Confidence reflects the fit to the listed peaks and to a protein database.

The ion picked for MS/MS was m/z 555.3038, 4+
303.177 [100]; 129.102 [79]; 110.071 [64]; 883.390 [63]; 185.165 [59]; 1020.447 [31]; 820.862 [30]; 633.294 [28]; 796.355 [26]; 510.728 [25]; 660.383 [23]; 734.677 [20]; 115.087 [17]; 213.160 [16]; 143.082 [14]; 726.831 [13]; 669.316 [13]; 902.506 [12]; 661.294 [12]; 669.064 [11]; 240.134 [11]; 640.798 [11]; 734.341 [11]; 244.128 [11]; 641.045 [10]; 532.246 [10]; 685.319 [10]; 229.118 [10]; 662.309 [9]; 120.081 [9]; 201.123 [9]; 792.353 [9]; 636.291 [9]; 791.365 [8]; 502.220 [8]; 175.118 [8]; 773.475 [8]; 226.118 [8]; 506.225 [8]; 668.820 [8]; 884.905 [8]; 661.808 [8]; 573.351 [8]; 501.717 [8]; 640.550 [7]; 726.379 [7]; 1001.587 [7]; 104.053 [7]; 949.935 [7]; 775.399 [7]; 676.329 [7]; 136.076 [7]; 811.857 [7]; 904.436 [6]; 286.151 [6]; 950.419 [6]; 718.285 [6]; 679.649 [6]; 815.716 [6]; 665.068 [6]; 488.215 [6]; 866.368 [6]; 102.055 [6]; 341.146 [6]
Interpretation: AAAQTDRYNILVEISGVNRK
Assignment confidence: 0.90
Not ruled out: none found
Theoretical neutral mass: 2217.1866 Da | Explained intensity: 18% | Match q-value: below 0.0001 | Observed mass: 2217.186 Da
Peak annotations: y1-H2O at 129.102 | y6 at 660.383 | a2 at 115.087 | b2 at 143.082 | y8 at 902.506 | y7 at 773.475 | y5 at 573.351 | y9 at 1001.587 | immonium Y at 136.076 | immonium E at 102.055

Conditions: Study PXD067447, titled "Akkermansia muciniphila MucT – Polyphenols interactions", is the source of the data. Sample from Akkermansia muciniphila ATCC BAA-835. Sample details: strain: MucT (ATCC BAA-835); material: cells; medium: basal medium; treatment: vehicle control; time: 21 h. The digesting enzyme was trypsin. Instrument: Orbitrap Exploris 480 (fragmentation by HCD).